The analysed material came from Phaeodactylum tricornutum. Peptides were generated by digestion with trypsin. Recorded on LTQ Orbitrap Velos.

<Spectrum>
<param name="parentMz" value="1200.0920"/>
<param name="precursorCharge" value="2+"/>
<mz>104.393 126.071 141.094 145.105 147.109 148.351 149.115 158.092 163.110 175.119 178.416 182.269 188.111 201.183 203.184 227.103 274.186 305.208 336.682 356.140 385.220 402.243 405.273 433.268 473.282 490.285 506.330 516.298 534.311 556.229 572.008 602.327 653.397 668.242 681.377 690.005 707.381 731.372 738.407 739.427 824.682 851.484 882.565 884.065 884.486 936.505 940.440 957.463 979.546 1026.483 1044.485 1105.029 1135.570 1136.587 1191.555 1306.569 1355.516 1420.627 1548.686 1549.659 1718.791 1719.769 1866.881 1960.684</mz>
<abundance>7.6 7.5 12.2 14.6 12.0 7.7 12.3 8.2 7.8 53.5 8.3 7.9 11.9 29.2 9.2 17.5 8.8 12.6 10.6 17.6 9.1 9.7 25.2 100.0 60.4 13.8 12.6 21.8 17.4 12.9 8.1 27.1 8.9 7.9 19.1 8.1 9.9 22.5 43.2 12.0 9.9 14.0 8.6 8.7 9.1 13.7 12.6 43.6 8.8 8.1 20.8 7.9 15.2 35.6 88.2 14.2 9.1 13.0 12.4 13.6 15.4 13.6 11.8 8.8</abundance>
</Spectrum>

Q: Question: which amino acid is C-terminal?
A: R, that is, arginine.

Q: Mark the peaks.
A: b1 = 433.268, y10 = 1191.555, y4 = 473.282, y1 = 175.119, y8 = 957.463, b4 = 738.407, y5 = 602.327, a1 = 405.273, y6 = 731.372, y9 = 1044.485, b3 = 681.377, int PE = 227.103, b2 = 534.311, y15 = 1718.791, y11 = 1306.569, b5 = 851.484, y12 = 1420.627, y8-NH3 = 940.440, a2 = 506.330, y13 = 1548.686, y3 = 402.243, y3-NH3 = 385.220, a3 = 653.397, b6 = 979.546, y2 = 274.186, y1-NH3 = 158.092, y9-H2O = 1026.483

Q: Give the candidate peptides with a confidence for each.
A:
#1 (itraq8)-QTFGIQNDFSPEEEAQVR [very high, 99%]

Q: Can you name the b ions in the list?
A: b1, b2, b3, b4, b5 and b6.

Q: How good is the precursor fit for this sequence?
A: The m/z should be 1200.0927 in theory, so the error is -0.6 ppm.